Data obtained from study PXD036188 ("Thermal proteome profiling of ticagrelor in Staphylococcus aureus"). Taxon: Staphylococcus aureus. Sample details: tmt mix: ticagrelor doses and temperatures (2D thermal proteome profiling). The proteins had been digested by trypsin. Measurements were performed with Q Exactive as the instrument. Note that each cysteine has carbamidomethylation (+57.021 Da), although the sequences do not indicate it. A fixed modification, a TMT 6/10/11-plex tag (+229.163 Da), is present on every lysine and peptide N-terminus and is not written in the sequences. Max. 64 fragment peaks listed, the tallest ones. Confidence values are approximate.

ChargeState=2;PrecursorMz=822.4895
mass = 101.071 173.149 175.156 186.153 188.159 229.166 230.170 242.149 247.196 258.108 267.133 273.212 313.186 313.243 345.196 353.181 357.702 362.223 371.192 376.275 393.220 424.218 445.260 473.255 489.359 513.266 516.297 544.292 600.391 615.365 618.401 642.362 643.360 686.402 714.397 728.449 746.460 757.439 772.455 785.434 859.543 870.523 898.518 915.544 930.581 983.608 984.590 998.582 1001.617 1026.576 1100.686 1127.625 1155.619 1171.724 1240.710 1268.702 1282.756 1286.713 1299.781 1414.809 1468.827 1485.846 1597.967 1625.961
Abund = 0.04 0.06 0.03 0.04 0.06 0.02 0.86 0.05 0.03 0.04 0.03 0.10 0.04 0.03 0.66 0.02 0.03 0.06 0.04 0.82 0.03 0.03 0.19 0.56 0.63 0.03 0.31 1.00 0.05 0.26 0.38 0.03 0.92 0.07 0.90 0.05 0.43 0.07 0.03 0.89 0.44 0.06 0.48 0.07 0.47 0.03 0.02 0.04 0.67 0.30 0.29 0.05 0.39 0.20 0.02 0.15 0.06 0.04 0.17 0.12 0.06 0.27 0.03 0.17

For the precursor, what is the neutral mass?
The expression (m/z − 1.00728) × 2 evaluates to 1642.964 Da.

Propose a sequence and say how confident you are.
DQAVAALQELK
ID confidence: secure, 99%

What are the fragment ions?
b3 544.29
b4 643.36
b5 714.40
b6 785.43
cleaved tag 230.17
y1 376.28
y7 1001.62
b1 345.20
y2 489.36
b2 473.26
b7 898.52
y6 930.58
y5 859.54
y4 746.46
b9 1155.62
y3 618.40
a3 516.30
b8 1026.58
y8 1100.69
a4 615.37
y9 1171.72
a2 445.26
y10 1299.78
b10 1268.70
a6 757.44
a5 686.40
y10-NH3 1282.76
a7 870.52
y3-H2O 600.39
int. LQ 242.15
y4-H2O 728.45
a9 1127.63
int. LQE 371.19
a8 998.58
int. ALQ 313.19
int. QE 258.11
imm(Q) 101.07
y7-H2O 983.61
a10 1240.71
int. LQE-H2O 353.18
y7-NH3 984.59

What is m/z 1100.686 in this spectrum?
You are looking at y8 at m/z 1100.686, which corresponds to the last 8 residues (VAALQELK), charge 1+.

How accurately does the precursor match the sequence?
The m/z should be 822.4903 in theory, so the error is -0.9 ppm.